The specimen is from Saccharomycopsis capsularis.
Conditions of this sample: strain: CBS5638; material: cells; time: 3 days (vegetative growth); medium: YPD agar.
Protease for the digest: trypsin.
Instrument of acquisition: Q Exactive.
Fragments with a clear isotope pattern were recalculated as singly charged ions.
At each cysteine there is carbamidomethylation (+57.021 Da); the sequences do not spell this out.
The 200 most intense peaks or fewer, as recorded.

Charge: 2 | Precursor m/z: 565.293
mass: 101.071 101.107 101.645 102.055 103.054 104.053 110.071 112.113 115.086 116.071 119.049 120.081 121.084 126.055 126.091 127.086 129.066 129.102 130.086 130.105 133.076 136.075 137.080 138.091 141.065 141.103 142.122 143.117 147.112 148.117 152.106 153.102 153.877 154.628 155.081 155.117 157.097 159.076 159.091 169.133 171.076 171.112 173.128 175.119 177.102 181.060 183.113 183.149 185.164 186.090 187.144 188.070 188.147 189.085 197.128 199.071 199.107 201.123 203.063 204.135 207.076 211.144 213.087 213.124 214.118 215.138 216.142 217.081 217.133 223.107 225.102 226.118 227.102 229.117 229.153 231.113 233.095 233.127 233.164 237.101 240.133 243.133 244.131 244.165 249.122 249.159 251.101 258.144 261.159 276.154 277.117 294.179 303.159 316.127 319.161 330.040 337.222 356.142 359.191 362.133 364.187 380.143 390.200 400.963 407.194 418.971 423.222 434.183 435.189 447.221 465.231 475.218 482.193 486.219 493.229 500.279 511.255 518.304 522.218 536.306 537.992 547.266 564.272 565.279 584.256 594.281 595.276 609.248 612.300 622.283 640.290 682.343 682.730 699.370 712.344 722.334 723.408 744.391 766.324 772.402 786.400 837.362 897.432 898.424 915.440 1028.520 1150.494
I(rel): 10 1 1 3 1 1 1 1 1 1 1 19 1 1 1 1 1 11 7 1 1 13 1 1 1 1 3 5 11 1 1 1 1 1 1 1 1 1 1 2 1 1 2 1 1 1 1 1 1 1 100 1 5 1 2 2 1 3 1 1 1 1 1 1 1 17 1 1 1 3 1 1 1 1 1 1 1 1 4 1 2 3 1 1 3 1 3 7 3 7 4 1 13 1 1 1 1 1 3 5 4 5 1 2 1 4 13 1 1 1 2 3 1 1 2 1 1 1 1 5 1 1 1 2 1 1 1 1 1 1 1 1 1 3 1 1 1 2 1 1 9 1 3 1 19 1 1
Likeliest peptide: TLESYLFEK
Confidence: 99%
Modified residues: none
Monoisotopic mass: 1128.5703 Da
Intensity explained: 73%
Source protein: Mkt1 protein (DASC09_020470, A0AAV5QIU9)
Neutral mass: 1128.571 Da
Residues whose order the peaks leave open: none
Fragment assignments:
- imm K, 101.107
- imm E, 102.055
- imm F, 120.081
- imm F M+1, 121.084
- y1-H2O, 129.102
- y1-NH3, 130.086
- y1-H2O M+1, 130.105
- imm Y, 136.075
- imm Y M+1, 137.080
- y1, 147.112
- y1 M+1, 148.117
- a2, 187.144
- a2 M+1, 188.147
- internal-ES-CO, 189.085
- b2-H2O, 197.128
- internal-ES-H2O, 199.071
- b2, 215.138
- b2 M+1, 216.142
- internal-ES, 217.081
- internal-SY-CO, 223.107
- internal-LF-CO, 233.164
- internal-LE, 243.133
- internal-FE-CO, 249.122
- internal-SY, 251.101
- y2-H2O, 258.144
- internal-LF, 261.159
- y2, 276.154
- internal-FE, 277.117
- internal-ESY-H2O, 362.133
- internal-SYL, 364.187
- internal-ESY, 380.143
- internal-LFE, 390.200
- y3, 423.222
- internal-LESY, 493.229
- internal-SYLF, 511.255
- y4, 536.306
- y5-NH3, 682.343
- y5, 699.370
- y6, 786.400
- y7-H2O, 897.432
- y7-NH3, 898.424
- y7, 915.440
- y8, 1028.520